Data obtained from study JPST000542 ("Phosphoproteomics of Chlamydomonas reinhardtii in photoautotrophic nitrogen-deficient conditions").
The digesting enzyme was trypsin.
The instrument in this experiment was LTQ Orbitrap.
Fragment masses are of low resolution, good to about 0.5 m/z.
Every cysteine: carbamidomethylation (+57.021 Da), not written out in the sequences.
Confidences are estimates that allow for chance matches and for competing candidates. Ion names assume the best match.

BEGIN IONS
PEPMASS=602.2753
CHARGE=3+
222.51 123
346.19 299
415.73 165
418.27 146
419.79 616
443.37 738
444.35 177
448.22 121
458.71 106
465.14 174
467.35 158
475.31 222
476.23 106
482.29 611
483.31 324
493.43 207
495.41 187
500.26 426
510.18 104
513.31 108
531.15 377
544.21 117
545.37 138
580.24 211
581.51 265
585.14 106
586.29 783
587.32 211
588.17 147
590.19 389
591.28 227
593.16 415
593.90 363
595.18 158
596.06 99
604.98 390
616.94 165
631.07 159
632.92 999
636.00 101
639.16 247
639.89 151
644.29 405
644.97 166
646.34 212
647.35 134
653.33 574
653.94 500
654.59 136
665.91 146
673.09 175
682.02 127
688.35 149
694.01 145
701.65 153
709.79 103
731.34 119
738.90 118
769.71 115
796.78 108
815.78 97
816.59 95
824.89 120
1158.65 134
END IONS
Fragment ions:
y4 346.19
y5 443.37
y6 500.26
y10++ 465.14
y11++ 493.43
y18++ 824.89
b7 646.34
b13 1158.65
b14++ 653.33
b15++ 682.02
y6-H2O 482.29
y10-H3PO4++ 415.73
b14-H2O++ 644.29
b15-H3PO4++ 632.92
b17-H3PO4++ 709.79
b13-H3PO4++ or y13-H3PO4++ 531.15
y13++ or b13++ 580.24
b19++ or y18-H2O++ 815.78
y5 isotope 444.35
Proposed sequence: GVAHPLASSGGS(ph)GFGPGGGR (0.65); or GVAHPLAS(ph)SGGSGFGPGGGR (0.20); or GVAHPLASS(ph)GGSGFGPGGGR (0.15)
The site of the modification is ambiguous.